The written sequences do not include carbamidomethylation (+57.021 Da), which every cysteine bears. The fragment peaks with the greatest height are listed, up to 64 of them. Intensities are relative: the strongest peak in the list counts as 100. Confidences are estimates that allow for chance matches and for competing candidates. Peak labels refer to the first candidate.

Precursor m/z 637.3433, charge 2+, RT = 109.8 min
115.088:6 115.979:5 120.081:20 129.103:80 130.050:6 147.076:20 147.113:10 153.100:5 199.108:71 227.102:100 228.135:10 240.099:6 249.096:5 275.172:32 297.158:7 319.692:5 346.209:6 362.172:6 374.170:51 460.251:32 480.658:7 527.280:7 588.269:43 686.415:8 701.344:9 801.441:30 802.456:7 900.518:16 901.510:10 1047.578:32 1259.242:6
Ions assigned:
227.102	b2
199.108	a2
374.170	b3
588.269	b5
460.251	y4
1047.578	y9
275.172	y2
801.441	y7
147.076	y1
120.081	Imm-F
900.518	y8
228.135	int. IN
701.344	b6
686.415	y6
346.209	y3
130.050	y1-NH3
362.172	int. FVD
Best match: PEFVDIINAKQ
Match probability: 0.99
Error: +0.5 ppm | Matched intensity: 75% | Cleavages seen: 9 of 10 | Organism: Homo sapiens

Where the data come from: The sample was sourced from Homo sapiens. Sample details: method: Q Exactive, LC-MS/MS. Fragmentation technique: HCD.